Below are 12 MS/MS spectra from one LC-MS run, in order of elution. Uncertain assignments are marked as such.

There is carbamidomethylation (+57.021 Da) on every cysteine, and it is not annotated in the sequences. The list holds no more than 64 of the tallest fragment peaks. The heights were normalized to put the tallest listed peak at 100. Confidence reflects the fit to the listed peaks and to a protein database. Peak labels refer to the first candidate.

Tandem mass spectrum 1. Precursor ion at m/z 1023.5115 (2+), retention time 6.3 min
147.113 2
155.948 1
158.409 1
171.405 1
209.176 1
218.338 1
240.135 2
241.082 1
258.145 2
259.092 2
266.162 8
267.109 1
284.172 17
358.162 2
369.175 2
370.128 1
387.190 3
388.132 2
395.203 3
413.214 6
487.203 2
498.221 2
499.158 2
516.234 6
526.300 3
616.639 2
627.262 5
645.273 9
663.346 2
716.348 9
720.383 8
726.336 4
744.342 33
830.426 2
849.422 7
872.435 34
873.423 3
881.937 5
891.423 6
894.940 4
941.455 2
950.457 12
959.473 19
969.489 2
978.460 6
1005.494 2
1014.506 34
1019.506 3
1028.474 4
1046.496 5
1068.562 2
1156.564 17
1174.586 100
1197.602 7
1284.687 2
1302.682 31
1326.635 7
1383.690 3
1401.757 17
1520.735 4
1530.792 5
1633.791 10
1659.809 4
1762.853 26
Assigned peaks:
m/z 147.113: y1 +K
m/z 284.172: y2 +H
m/z 413.214: y3 +E
m/z 526.300: y4 +L
m/z 663.346: y5 +H
m/z 720.383: y6 +G
m/z 849.422: y7 +E
m/z 978.460: y8 +E
m/z 1174.586: y10 +PV
m/z 1302.682: y11 +K
m/z 1401.757: y12 +V
m/z 1530.792: y13 +E
m/z 1659.809: y14 +E
m/z 830.426: y14^2
m/z 894.940: y15^2 +E
m/z 959.473: y16^2 +E
m/z 258.145: b2 +KE
m/z 387.190: b3 +E
m/z 516.234: b4 +E
m/z 645.273: b5 +E
m/z 744.342: b6 +V
m/z 872.435: b7 +K
m/z 969.489: b8 +P
m/z 1068.562: b9 +V
m/z 1197.602: b10 +E
m/z 1326.635: b11 +E
m/z 1383.690: b12 +G
m/z 1520.735: b13 +H
m/z 1633.791: b14 +L
m/z 1762.853: b15 +E
m/z 881.937: b15^2
m/z 950.457: b16^2 +H
m/z 266.162: y2-H2O
m/z 395.203: y3-H2O
m/z 1156.564: y10-H2O
m/z 1284.687: y11-H2O
m/z 240.135: b2-H2O
m/z 369.175: b3-H2O
m/z 498.221: b4-H2O
m/z 627.262: b5-H2O
m/z 726.336: b6-H2O
m/z 873.423: b15-NH3^2
m/z 941.455: b16-H2O^2
m/z 716.348: a6
m/z 1014.506: prec-H2O^2
m/z 241.082: int EE-H2O
m/z 259.092: int EE
m/z 267.109: int EH
m/z 358.162: int EEV
m/z 487.203: int EEEV
Candidate: KEEEEVKPVEEGHLEHK [confident]
Intensity explained: 94%
Cleavages seen: 16 of 16
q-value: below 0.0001
Residues whose order the peaks leave open: none

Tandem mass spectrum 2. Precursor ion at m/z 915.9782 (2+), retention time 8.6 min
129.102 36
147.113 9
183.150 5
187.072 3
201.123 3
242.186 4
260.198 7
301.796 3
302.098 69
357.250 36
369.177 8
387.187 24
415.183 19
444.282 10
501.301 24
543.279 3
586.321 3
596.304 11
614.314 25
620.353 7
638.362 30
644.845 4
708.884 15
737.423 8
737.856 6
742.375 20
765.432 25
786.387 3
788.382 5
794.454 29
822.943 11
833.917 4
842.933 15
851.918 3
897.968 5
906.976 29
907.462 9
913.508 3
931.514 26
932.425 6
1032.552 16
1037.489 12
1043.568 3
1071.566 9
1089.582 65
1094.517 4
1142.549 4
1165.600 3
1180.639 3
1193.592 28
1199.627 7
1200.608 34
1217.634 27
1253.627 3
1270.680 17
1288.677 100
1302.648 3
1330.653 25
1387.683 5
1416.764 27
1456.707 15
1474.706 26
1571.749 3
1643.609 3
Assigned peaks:
m/z 147.113: y1 +K
m/z 260.198: y2 +I
m/z 1043.568: y10
m/z 1180.639: y11 +H
m/z 788.382: b8
m/z 932.425: b10 +GS
m/z 1142.549: b12 +PL
m/z 1270.680: b13 +K
m/z 1456.707: b15 +AD
m/z 1571.749: b16 +D
m/z 786.387: b16^2
m/z 842.933: b17^2 +I
m/z 129.102: y1-H2O
m/z 242.186: y2-H2O
m/z 543.279: y5-H2O
m/z 1253.627: b13-NH3
m/z 833.917: b17-H2O^2
m/z 906.976: prec-H2O^2
m/z 907.462: prec-NH3^2
Candidate: AQGTHGVHGSPLKADDIK [likely]; alternatively AQGTGHVHGSPLKADDIK [unlikely]
Two adjacent residues could be the other way round.

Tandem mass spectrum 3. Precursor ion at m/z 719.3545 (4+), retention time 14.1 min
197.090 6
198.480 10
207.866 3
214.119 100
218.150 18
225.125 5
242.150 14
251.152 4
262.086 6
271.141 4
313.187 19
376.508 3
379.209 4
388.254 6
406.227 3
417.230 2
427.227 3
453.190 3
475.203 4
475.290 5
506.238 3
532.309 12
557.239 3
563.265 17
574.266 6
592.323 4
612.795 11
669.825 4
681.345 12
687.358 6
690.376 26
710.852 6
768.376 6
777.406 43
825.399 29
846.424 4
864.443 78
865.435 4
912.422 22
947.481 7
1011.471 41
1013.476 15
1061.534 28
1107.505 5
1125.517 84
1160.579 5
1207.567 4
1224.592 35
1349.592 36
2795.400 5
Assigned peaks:
m/z 406.227: y4
m/z 681.345: y7 +SST
m/z 768.376: y8 +S
m/z 825.399: y9 +G
m/z 912.422: y10 +S
m/z 1013.476: y11 +T
m/z 1125.517: y22^2
m/z 242.150: b2 +LQ
m/z 417.230: b8^2
m/z 225.125: b2-NH3
m/z 271.141: int NGV
Candidate: LQNGVLHAPPKTEQSNM[+15.9949]TSGSSSTSATK [probable]
Intensity explained: 25%
Cleavages seen: 9 of 27
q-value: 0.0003
Residues whose order the peaks leave open: L1-Q2, N3-L6, H7-A8, P9-M17, S22-T24, S25-K28

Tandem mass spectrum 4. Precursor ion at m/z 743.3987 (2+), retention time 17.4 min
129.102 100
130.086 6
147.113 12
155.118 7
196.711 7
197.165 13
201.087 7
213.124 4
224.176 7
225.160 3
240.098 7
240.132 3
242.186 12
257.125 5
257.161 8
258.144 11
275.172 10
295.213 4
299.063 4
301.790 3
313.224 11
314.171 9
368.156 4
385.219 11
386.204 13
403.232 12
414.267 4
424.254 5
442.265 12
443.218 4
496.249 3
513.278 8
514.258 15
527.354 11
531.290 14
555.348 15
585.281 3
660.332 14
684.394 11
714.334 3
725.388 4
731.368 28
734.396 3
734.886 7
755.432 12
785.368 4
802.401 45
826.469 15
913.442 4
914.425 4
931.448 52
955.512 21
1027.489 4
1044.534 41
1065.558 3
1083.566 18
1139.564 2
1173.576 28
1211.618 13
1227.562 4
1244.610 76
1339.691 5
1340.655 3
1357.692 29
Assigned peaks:
m/z 147.113: y1 +K
m/z 275.172: y2 +Q
m/z 403.232: y3 +Q
m/z 531.290: y4 +Q
m/z 660.332: y5 +E
m/z 731.368: y6 +A
m/z 802.401: y7 +A
m/z 931.448: y8 +E
m/z 1044.534: y9 +L
m/z 1173.576: y10 +E
m/z 1244.610: y11 +A
m/z 1357.692: y12 +L
m/z 242.186: b2 +KL
m/z 313.224: b3 +A
m/z 442.265: b4 +E
m/z 555.348: b5 +L
m/z 684.394: b6 +E
m/z 755.432: b7 +A
m/z 826.469: b8 +A
m/z 955.512: b9 +E
m/z 1083.566: b10 +Q
m/z 1211.618: b11 +Q
m/z 1339.691: b12 +Q
m/z 129.102: y1-H2O
m/z 130.086: y1-NH3
m/z 257.161: y2-H2O
m/z 258.144: y2-NH3
m/z 385.219: y3-H2O
m/z 386.204: y3-NH3
m/z 513.278: y4-H2O
m/z 514.258: y4-NH3
m/z 714.334: y6-NH3
m/z 913.442: y8-H2O
m/z 914.425: y8-NH3
m/z 1340.655: y12-NH3
m/z 224.176: b2-H2O
m/z 225.160: b2-NH3
m/z 295.213: b3-H2O
m/z 424.254: b4-H2O
m/z 1065.558: b10-H2O
m/z 527.354: a5
m/z 734.396: prec-H2O^2
m/z 734.886: prec-NH3^2
m/z 201.087: int AE
m/z 257.125: int QQ
m/z 314.171: int LAE
Candidate: KLAELEAAEQQQK [confident]
Intensity explained: 90%
Cleavages seen: 12 of 12
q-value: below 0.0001
Residues whose order the peaks leave open: none

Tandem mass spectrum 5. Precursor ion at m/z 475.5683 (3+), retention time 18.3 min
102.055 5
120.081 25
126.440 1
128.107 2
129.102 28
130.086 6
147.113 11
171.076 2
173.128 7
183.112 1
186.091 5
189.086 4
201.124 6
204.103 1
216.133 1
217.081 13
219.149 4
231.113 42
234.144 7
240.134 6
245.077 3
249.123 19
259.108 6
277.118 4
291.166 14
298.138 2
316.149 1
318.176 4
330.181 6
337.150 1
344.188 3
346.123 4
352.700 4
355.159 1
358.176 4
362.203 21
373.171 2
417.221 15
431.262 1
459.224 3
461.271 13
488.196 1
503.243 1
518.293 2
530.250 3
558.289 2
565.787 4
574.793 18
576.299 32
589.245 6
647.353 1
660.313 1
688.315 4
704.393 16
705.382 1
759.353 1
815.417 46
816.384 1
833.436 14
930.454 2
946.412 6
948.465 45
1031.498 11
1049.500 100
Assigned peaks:
m/z 147.113: y1 +K
m/z 234.144: y2 +S
m/z 291.166: y3 +G
m/z 362.203: y4 +A
m/z 461.271: y5 +V
m/z 576.299: y6 +D
m/z 704.393: y7 +K
m/z 352.700: y7^2
m/z 833.436: y8 +E
m/z 417.221: y8^2
m/z 948.465: y9 +D
m/z 574.793: y11^2 +VT
m/z 277.118: b2 +EF
m/z 129.102: y1-H2O
m/z 130.086: y1-NH3
m/z 216.133: y2-H2O
m/z 344.188: y4-H2O
m/z 558.289: y6-H2O
m/z 815.417: y8-H2O
m/z 930.454: y9-H2O
m/z 1031.498: y10-H2O
m/z 565.787: y11-H2O^2
m/z 259.108: b2-H2O
m/z 358.176: b3-H2O
m/z 459.224: b4-H2O
m/z 946.412: b8-H2O
m/z 102.055: a1
m/z 249.123: a2
m/z 173.128: int VT-CO
m/z 183.112: int VT-H2O
m/z 189.086: int TD-CO
m/z 201.124: int VT
m/z 217.081: int TD
m/z 245.077: int DE
m/z 298.138: int VTD-H2O
m/z 316.149: int VTD
m/z 346.123: int TDE
m/z 355.159: int DEK-H2O
m/z 373.171: int DEK
m/z 488.196: int DEKD
m/z 120.081: imm(F)
Candidate: EFVTDEKDVAGSK [confident]
Intensity explained: 69%
Cleavages seen: 10 of 12
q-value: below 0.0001
Residues whose order the peaks leave open: E1-F2, V3-T4
Likely also present: GFKGSVANM[+15.9949]SLGGGK [z=3] - y4 318.176, y5 431.262, y6 518.293, b7 647.353

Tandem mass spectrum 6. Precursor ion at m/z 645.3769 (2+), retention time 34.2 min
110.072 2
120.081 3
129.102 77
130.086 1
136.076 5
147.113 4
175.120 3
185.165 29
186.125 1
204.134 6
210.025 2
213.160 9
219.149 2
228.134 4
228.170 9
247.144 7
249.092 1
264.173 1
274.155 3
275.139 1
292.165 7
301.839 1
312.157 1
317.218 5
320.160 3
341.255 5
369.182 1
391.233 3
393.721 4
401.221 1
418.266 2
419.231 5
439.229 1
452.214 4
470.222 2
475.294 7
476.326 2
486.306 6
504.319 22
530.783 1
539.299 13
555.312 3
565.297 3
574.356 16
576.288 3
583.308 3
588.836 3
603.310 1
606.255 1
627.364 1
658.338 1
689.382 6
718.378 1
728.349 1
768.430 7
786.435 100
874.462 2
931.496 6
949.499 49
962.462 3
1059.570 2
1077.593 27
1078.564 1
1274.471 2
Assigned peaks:
m/z 147.113: y1 +K
m/z 204.134: y2 +G
m/z 317.218: y3 +L
m/z 418.266: y4 +T
m/z 574.356: y6 +VG
m/z 689.382: y7 +D
m/z 786.435: y8 +P
m/z 393.721: y8^2
m/z 949.499: y9 +Y
m/z 1077.593: y10 +K
m/z 539.299: y10^2
m/z 588.836: y11^2 +V
m/z 213.160: b2 +IV
m/z 341.255: b3 +K
m/z 504.319: b4 +Y
m/z 129.102: y1-H2O
m/z 130.086: y1-NH3
m/z 186.125: y2-H2O
m/z 768.430: y8-H2O
m/z 931.496: y9-H2O
m/z 530.783: y10-NH3^2
m/z 486.306: b4-H2O
m/z 185.165: a2
m/z 476.326: a4
m/z 228.170: int VK
m/z 264.173: int KY-CO
m/z 292.165: int KY
m/z 312.157: int PDV
m/z 391.233: int VKY
m/z 470.222: int PDVGT
m/z 583.308: int PDVGTL
m/z 136.076: imm(Y)
Candidate: IVKYPDVGTLGK [confident]
Intensity explained: 85%
Cleavages seen: 10 of 11
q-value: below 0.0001
Residues whose order the peaks leave open: V7-G8

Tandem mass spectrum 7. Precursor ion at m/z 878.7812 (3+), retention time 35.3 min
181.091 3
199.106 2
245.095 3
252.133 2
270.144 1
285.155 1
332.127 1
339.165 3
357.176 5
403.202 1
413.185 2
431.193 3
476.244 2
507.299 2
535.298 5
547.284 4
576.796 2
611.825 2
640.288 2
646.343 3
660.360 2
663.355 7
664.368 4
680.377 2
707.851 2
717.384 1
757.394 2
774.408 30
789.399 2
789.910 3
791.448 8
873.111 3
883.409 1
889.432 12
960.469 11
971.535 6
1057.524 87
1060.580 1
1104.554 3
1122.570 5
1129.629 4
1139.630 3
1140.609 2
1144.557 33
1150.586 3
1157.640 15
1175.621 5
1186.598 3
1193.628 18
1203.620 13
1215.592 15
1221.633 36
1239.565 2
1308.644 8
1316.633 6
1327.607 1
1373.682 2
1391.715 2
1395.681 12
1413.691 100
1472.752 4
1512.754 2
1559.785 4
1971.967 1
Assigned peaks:
m/z 476.244: y4
m/z 547.284: y5 +A
m/z 660.360: y6 +L
m/z 717.384: y7 +G
m/z 774.408: y8 +G
m/z 889.432: y9 +D
m/z 960.469: y10 +A
m/z 1057.524: y11 +P
m/z 1144.557: y12 +S
m/z 1215.592: y13 +A
m/z 1316.633: y14 +T
m/z 1413.691: y15 +P
m/z 1512.754: y16 +V
m/z 1971.967: y20
m/z 535.298: b5
m/z 663.355: b6 +Q
m/z 791.448: b7 +K
m/z 1122.570: b10 +PM[+15.9949]S
m/z 1221.633: b11 +V
m/z 789.399: b15^2
m/z 1395.681: y15-H2O
m/z 971.535: b9-CH4SO
m/z 1104.554: b10-H2O
m/z 1157.640: b11-CH4SO
m/z 1203.620: b11-H2O
m/z 1472.752: b14-H2O
m/z 1559.785: b15-H2O
m/z 507.299: a5
m/z 873.111: prec-NH3^3
m/z 199.106: int PT
m/z 245.095: int PM[+15.9949]
m/z 252.133: int PTA-H2O
m/z 270.144: int PTA
m/z 285.155: int GIN
m/z 332.127: int PM[+15.9949]S
m/z 357.176: int PTAS
m/z 431.193: int PM[+15.9949]SV
Candidate: IGINHQKPM[+15.9949]SVPTASPADGGLASVDR [confident]
Intensity explained: 84%
Cleavages seen: 16 of 25
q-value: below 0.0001
Residues whose order the peaks leave open: I1-H5, P8-S10, S23-R26

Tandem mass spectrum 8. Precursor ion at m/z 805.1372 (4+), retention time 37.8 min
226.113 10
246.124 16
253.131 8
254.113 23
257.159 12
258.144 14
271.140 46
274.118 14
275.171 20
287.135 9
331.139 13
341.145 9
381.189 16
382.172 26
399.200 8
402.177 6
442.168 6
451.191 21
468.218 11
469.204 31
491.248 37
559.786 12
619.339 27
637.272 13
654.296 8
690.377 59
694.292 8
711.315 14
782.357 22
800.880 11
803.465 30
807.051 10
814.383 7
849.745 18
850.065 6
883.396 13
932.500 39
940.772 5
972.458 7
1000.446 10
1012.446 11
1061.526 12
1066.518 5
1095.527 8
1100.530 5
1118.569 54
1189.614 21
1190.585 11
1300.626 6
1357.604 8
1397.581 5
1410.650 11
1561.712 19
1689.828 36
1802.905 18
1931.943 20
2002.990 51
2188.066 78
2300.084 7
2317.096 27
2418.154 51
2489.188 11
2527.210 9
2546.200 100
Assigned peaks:
m/z 275.171: y2 +QK
m/z 491.248: y4 +SE
m/z 246.124: y4^2
m/z 619.339: y5 +K
m/z 690.377: y6 +A
m/z 803.465: y7 +I
m/z 932.500: y8 +E
m/z 1118.569: y10 +GE
m/z 559.786: y10^2
m/z 1189.614: y11 +A
m/z 1561.712: y14 +DEQ
m/z 1689.828: y15 +K
m/z 1802.905: y16 +L
m/z 1931.943: y17 +E
m/z 2002.990: y18 +A
m/z 2188.066: y20 +GQ
m/z 2317.096: y21 +E
m/z 2418.154: y22 +T
m/z 2489.188: y23 +A
m/z 2546.200: y24 +G
m/z 271.140: b3 +QAA
m/z 399.200: b4 +Q
m/z 257.159: y2-H2O
m/z 258.144: y2-NH3
m/z 1300.626: y12-NH3
m/z 2300.084: y21-NH3
m/z 253.131: b3-H2O
m/z 254.113: b3-NH3
m/z 381.189: b4-H2O
m/z 382.172: b4-NH3
m/z 468.218: b5-H2O
m/z 469.204: b5-NH3
m/z 654.296: b6-H2O
m/z 711.315: b7-H2O
m/z 782.357: b8-H2O
m/z 883.396: b9-H2O
m/z 1012.446: b10-H2O
m/z 800.880: prec-NH3^4
m/z 274.118: int SW
m/z 287.135: int AQS
m/z 331.139: int SWG
m/z 402.177: int QSW
Candidate: QAAQSWGATEGQAELKDEQAGEEIAKSEQK [confident]
Intensity explained: 84%
Cleavages seen: 20 of 29
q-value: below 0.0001
Residues whose order the peaks leave open: Q1-A3, S5-W6, G11-Q12, D17-Q19, G21-E22, S27-E28, Q29-K30

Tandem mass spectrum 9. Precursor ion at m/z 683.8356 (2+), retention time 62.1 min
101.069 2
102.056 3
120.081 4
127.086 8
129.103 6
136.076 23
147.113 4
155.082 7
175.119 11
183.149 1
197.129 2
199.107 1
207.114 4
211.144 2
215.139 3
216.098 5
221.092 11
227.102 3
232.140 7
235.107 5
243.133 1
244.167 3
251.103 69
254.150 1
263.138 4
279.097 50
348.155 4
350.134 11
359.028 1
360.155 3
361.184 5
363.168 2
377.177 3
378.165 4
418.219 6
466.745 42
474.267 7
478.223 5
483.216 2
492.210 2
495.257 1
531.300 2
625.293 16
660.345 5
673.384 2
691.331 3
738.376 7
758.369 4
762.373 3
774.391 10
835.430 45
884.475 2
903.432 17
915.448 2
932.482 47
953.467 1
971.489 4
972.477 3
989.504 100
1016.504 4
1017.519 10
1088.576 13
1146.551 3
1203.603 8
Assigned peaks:
m/z 175.119: y1 +R
m/z 377.177: y3 +SD
m/z 478.223: y4 +T
m/z 625.293: y5 +F
m/z 738.376: y6 +I
m/z 835.430: y7 +P
m/z 418.219: y7^2
m/z 932.482: y8 +P
m/z 466.745: y8^2
m/z 989.504: y9 +G
m/z 495.257: y9^2
m/z 1088.576: y10 +V
m/z 279.097: b2 +DY
m/z 378.165: b3 +V
m/z 915.448: y8-NH3
m/z 971.489: y9-H2O
m/z 360.155: b3-H2O
m/z 972.477: b9-H2O
m/z 251.103: a2
m/z 127.086: int GP-CO
m/z 155.082: int GP
m/z 183.149: int PI-CO
m/z 211.144: int PI
m/z 254.150: int VGP
m/z 263.138: int YV
m/z 120.081: imm(F)
m/z 136.076: imm(Y)
Candidate: DYVGPPIFTSDR [confident]
Intensity explained: 74%
Cleavages seen: 9 of 11
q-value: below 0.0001
Residues whose order the peaks leave open: D1-Y2, S10-D11

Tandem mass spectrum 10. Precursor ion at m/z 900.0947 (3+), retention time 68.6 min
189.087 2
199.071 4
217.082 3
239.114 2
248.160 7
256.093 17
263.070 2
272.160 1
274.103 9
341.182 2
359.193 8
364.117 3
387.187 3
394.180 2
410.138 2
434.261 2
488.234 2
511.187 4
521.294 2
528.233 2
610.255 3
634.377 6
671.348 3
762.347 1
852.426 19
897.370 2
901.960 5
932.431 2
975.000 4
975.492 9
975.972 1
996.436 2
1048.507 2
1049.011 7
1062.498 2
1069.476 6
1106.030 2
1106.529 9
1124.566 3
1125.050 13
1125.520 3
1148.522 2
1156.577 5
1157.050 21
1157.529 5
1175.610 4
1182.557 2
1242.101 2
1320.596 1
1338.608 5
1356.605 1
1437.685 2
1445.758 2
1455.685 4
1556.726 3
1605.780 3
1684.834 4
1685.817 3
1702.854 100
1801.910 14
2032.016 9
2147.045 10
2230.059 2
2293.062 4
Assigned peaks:
m/z 248.160: y2 +TK
m/z 434.261: y4 +SV
m/z 521.294: y5 +S
m/z 634.377: y6 +L
m/z 1175.610: y11
m/z 1445.758: y14 +GGR
m/z 1605.780: y15 +C
m/z 1702.854: y16 +P
m/z 1801.910: y17 +V
m/z 975.000: y18^2 +F
m/z 1048.507: y19^2 +M[+15.9949]
m/z 1106.030: y20^2 +D
m/z 217.082: b2 +DT
m/z 274.103: b3 +G
m/z 387.187: b4 +I
m/z 488.234: b5 +T
m/z 897.370: b8 +DM[+15.9949]F
m/z 996.436: b9 +V
m/z 1684.834: y16-H2O
m/z 1685.817: y16-NH3
m/z 2032.016: y19-CH4SO
m/z 2147.045: y20-CH4SO
m/z 199.071: b2-H2O
m/z 256.093: b3-H2O
m/z 932.431: b9-CH4SO
m/z 1556.726: b15-CH4SO
m/z 189.087: a2
m/z 359.193: a4
m/z 263.070: int DM[+15.9949]
m/z 272.160: int TGI
m/z 364.117: int TDM[+15.9949]
m/z 394.180: int M[+15.9949]FV
m/z 410.138: int DM[+15.9949]F
m/z 511.187: int TDM[+15.9949]F
m/z 528.233: int PCGGR
Candidate: DTGITDM[+15.9949]FVPCGGRPESIDLSSVTK [confident]
Intensity explained: 63%
Cleavages seen: 15 of 24
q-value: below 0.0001
Residues whose order the peaks leave open: D1-T2, G12-R14, P15-D19, S22-V23, T24-K25

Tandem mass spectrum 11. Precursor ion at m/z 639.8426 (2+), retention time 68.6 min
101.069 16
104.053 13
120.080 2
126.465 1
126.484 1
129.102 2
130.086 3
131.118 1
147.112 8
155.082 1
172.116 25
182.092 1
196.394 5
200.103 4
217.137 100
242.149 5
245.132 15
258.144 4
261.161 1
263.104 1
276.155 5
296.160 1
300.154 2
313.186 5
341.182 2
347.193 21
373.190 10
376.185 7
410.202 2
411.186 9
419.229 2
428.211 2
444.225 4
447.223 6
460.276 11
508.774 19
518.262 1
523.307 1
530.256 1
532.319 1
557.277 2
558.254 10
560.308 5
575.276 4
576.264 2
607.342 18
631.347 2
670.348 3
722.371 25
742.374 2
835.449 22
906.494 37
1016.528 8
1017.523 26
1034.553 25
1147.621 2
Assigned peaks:
m/z 147.112: y1 +K
m/z 276.155: y2 +E
m/z 347.193: y3 +A
m/z 460.276: y4 +I
m/z 607.342: y5 +F
m/z 722.371: y6 +D
m/z 835.449: y7 +L
m/z 906.494: y8 +A
m/z 1034.553: y9 +Q
m/z 1147.621: y10 +I
m/z 245.132: b2 +MI
m/z 373.190: b3 +Q
m/z 444.225: b4 +A
m/z 129.102: y1-H2O
m/z 130.086: y1-NH3
m/z 258.144: y2-H2O
m/z 1016.528: y9-H2O
m/z 1017.523: y9-NH3
m/z 508.774: y9-H2O^2
m/z 217.137: a2
m/z 200.103: int QA
m/z 242.149: int IQ
m/z 261.161: int FI
m/z 263.104: int DF
m/z 300.154: int ALD
m/z 313.186: int IQA
m/z 376.185: int LDF
m/z 428.211: int QALD
m/z 447.223: int ALDF
m/z 104.053: imm(M)
m/z 120.080: imm(F)
Candidate: MIQALDFIAEK [confident]
Intensity explained: 80%
Cleavages seen: 10 of 10
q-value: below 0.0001
Residues whose order the peaks leave open: none

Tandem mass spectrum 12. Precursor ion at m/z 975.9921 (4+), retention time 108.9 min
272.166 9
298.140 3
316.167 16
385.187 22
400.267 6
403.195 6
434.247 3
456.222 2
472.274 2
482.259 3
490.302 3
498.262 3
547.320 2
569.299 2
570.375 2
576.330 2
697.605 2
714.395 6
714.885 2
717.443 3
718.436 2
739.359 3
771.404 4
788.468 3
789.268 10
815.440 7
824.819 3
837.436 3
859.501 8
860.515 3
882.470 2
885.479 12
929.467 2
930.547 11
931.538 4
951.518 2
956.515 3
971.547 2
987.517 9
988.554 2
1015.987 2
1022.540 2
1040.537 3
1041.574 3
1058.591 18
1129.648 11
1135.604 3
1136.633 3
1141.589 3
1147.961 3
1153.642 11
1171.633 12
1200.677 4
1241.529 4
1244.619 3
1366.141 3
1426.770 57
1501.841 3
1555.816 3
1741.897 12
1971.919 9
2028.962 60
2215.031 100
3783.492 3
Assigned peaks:
m/z 400.267: y3 +KPR
m/z 570.375: y5 +GI
m/z 717.443: y6 +F
m/z 788.468: y7 +A
m/z 859.501: y8 +A
m/z 930.547: y9 +A
m/z 1058.591: y10 +Q
m/z 1129.648: y11 +A
m/z 1200.677: y12 +A
m/z 1426.770: y14 +PE
m/z 771.404: y15^2 +D
m/z 1741.897: y17 +AE
m/z 1971.919: y19 +DD
m/z 2028.962: y20 +G
m/z 2215.031: y21 +W
m/z 472.274: b5
m/z 987.517: b10
m/z 1041.574: y10-NH3
m/z 1153.642: b12-H2O
m/z 1555.816: b16-H2O
m/z 298.140: int PEA
m/z 403.195: int PFAS
Candidate: ILGTSISSIDLAPFASIWGDDAEDPEAAQAAAFGIKPR [probable]
Intensity explained: 65%
Cleavages seen: 17 of 37
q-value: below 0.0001
Residues whose order the peaks leave open: I1-S5, I6-D10, L11-I17, A22-E23, P25-E26, G34-I35, K36-R38

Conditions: The sample was obtained from Sordaria macrospora. Experimental condition: strain: R19027 (wild type); genotype: wild type; genome: PRJNA391581; material: mycelium; time: 7 days; medium: BMM liquid medium; method: trypsin digestion, pH 8. Proteolysis was carried out with trypsin.